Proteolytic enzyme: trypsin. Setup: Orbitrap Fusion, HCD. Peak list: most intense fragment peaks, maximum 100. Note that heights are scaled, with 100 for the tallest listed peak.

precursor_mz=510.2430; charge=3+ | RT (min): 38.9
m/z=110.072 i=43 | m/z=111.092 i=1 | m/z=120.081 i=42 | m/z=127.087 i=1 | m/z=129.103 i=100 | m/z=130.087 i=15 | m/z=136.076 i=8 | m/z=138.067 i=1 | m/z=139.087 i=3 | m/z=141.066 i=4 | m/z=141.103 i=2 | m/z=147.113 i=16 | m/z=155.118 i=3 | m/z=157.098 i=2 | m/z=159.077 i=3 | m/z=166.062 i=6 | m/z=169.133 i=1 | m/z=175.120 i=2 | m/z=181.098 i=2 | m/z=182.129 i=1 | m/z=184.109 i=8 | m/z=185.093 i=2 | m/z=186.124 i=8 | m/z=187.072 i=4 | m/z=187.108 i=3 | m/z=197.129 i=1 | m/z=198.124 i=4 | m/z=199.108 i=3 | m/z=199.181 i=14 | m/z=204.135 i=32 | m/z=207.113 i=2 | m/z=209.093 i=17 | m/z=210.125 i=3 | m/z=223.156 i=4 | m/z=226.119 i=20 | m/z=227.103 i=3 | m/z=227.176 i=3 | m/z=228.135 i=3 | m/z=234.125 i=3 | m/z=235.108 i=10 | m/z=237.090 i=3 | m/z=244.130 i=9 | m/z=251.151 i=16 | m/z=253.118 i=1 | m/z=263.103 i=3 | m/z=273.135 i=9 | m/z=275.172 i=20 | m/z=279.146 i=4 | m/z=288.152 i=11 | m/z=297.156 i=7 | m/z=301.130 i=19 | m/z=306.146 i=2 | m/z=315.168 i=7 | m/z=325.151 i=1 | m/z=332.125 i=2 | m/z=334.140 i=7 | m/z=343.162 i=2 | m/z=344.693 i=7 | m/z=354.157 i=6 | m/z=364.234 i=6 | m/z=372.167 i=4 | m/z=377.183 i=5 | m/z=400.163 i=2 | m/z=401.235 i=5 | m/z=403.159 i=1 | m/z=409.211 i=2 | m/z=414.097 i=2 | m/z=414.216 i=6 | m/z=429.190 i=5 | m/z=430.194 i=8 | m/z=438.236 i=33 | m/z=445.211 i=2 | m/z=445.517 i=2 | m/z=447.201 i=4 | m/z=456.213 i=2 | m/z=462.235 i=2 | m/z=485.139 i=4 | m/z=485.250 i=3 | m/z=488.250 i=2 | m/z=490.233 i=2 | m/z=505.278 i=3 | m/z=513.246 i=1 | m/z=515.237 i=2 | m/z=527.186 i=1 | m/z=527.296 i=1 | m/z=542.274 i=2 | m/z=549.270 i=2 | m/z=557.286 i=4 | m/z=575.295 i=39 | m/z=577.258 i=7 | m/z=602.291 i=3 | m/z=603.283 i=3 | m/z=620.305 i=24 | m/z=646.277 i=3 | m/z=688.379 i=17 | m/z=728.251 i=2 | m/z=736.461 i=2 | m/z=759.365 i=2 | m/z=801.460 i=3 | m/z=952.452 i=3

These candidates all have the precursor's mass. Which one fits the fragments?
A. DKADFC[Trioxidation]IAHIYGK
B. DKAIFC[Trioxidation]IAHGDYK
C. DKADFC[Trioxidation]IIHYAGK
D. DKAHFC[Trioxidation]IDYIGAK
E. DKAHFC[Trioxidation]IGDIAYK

C, peptide DKADFC[Trioxidation]IIHYAGK. Matched b and y ions: 12 for A, 3 for B, 16 for C, 4 for D and 3 for E.

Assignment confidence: 90%
Peak annotations: imm(H) 110.072, imm(F) 120.081, y1-H2O 129.103, y1-NH3 130.087, imm(Y) 136.076, y1 147.113, int(AD-CO) 159.077, y2-H2O 186.124, int(AD) 187.072, y2-NH3 187.108, int(II-CO) 199.181, y2 204.135, int(YA-CO) 207.113, int(IH-CO) 223.156, b2-H2O 226.119, b2-NH3 227.103, int(II) 227.176, int(YA) 235.108, b2 244.130, int(IH) 251.151, int(DF) 263.103, int(HY-CO) 273.135, y3 275.172, y5 2+ 288.152, b3-H2O 297.156, int(HY) 301.130, b3 315.168, int(ADF) 334.140, y6 2+ 344.693, int(IIH) 364.234, int(HYA) 372.167, y7 2+ 401.235, int(DFC[Trioxidation]) 414.097, int(IHY) 414.216, int(HYAG) 429.190, b4 430.194, y4 438.236, int(KADF) 462.235, int(IHYA) 485.250, int(DFC[Trioxidation]I) 527.186, int(IIHY) 527.296, a5 549.270, y5 575.295, b5 577.258, y6 688.379, b6 728.251, y7 801.460, y8 952.452